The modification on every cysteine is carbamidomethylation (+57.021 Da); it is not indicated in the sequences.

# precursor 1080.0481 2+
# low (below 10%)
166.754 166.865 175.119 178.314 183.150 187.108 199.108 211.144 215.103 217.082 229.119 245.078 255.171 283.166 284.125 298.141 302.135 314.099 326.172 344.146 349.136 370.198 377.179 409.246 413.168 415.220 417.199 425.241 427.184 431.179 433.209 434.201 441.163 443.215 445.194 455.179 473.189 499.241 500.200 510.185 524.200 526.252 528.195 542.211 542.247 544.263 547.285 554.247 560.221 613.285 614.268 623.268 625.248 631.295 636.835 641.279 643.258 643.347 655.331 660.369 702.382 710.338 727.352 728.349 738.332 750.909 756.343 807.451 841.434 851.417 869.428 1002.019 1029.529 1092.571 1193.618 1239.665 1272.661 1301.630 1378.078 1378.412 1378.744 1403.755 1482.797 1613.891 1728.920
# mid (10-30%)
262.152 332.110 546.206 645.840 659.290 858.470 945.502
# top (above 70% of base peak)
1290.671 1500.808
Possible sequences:
  N[+0.9840]VSEDLPLPTFSPTLLGDSR [secure]
Mods: deamidation on N1; Molecular formula: C95H151N23O34; Calculated mass: 2158.0794 Da; Explained intensity: 85%; From protein: Cholesteryl ester transfer protein (CETP, P11597); Residues: 257-276; Organism: Homo sapiens; Stretches of unproven order: N1-V2, P13-T14
Fragment ions:
* 175.119 = y1
* 183.150 = LP-28 internal
* 187.108 = a2
* 199.108 = PT internal
* 211.144 = LP internal
* 215.103 = b2
* 217.082 = SE internal
* 229.119 = DL internal
* 245.078 = ED internal
* 262.152 = y2
* 284.125 = b3-18
* 302.135 = b3
* 314.099 = SED-18 internal
* 326.172 = DLP internal
* 332.110 = SED internal
* 377.179 = y3
* 409.246 = PLPT internal
* 413.168 = b4-18
* 431.179 = b4
* 433.209 = PTFS internal
* 434.201 = y4
* 445.194 = SEDL internal
* 528.195 = b5-18
* 546.206 = b5
* 547.285 = y5
* 631.295 = a6
* 636.835 = y12-18^2+
* 641.279 = b6-18
* 643.347 = y6-17
* 645.840 = y12^2+
* 659.290 = b6
* 660.369 = y6
* 702.382 = y13^2+
* 728.349 = a7
* 738.332 = b7-18
* 750.909 = y14^2+
* 756.343 = b7
* 807.451 = y15^2+
* 841.434 = a8
* 851.417 = b8-18
* 858.470 = y8
* 869.428 = b8
* 945.502 = y9
* 1092.571 = y10
* 1193.618 = y11
* 1272.661 = y12-18
* 1290.671 = y12
* 1301.630 = b12
* 1403.755 = y13
* 1482.797 = y14-18
* 1500.808 = y14
* 1613.891 = y15
* 1728.920 = y16

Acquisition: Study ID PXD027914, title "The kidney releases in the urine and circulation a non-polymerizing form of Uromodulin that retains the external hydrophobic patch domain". Derived from Homo sapiens. Conditions of this sample: method: Orbitrap Fusion Lumos, trypsin digest, EThcD. The proteins underwent trypsin digestion. Fragmentation = HCD.